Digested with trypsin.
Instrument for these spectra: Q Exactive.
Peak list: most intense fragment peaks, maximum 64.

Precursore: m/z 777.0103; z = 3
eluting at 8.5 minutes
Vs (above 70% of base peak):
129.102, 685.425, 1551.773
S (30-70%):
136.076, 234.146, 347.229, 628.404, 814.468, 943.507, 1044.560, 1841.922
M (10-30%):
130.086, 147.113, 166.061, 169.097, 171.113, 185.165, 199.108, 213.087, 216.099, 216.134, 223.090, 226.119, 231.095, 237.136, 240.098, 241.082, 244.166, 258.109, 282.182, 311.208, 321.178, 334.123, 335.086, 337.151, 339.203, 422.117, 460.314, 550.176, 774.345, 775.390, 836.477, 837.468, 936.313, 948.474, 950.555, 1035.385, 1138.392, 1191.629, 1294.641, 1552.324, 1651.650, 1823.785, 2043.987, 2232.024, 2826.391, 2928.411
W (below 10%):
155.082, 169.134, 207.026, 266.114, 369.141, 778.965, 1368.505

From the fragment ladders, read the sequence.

The 3+ precursor at m/z 777.0103 corresponds to a neutral mass of 2328.009 Da.

y ions: C-terminus first, starting mass water plus a proton (19.018):
y1 147.113: +128.095 = K
y2 234.146: +87.033 = S
y3 347.229: +113.083 = L/I
y4 460.314: +113.085 = L/I
y6 628.404: +168.090 = possibly A + P (order not shown)
y7 685.425: +57.021 = G
y8 814.468: +129.043 = E
y9 943.507: +129.039 = E
y10 1044.560: +101.053 = T
y11 1191.629: +147.069 = F
y12 1294.641: +103.012 = C
Final y -> MH+: 1034.38 = a gap, left open

b-ion series, N-terminus onward, starting at 1.007 (a proton):
b2 207.026: +206.019 = maybe C + C
b3 335.086: +128.060 = Q
b4 422.117: +87.031 = S
b5 550.176: +128.059 = Q
b? 936.313: +386.137 = a gap, left open
b? 1035.385: +99.072 = V
b? 1138.392: +103.007 = C

Putting the steps together: {206.019}QSQ{386.137}VCFTEEG{168.090}LLSK. This is not a full sequence. I and L are not distinguished.

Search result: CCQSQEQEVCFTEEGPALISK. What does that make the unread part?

Gap 206.019 -> CC (206.018)
Gap 386.137 -> EQE (386.144)
Gap 168.090 -> PA (168.090)
Total: 2328.007 Da calculated, 2328.009 Da from the precursor.

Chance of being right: 0.99
Assigned peaks:
685.425 → y7+
129.102 → y1-H2O+
234.146 → y2+
814.468 → y8+
628.404 → y6+
943.507 → y9+
1044.560 → y10+
347.229 → y3+
147.113 → y1+
1035.385 → b9+
1138.392 → b10+
936.313 → b8+
226.119 → int(GPA)
1294.641 → y12+
130.086 → y1-NH3+
282.182 → int(PAL)
169.097 → int(PA)
258.109 → int(QE)
240.098 → int(QE-H2O)
1191.629 → y11+
216.099 → int(QS)
460.314 → y4+
335.086 → b3+
216.134 → y2-H2O+
339.203 → int(GPAL)
550.176 → b5+
422.117 → b4+
1368.505 → b12-H2O+
155.082 → int(GP)
207.026 → b2+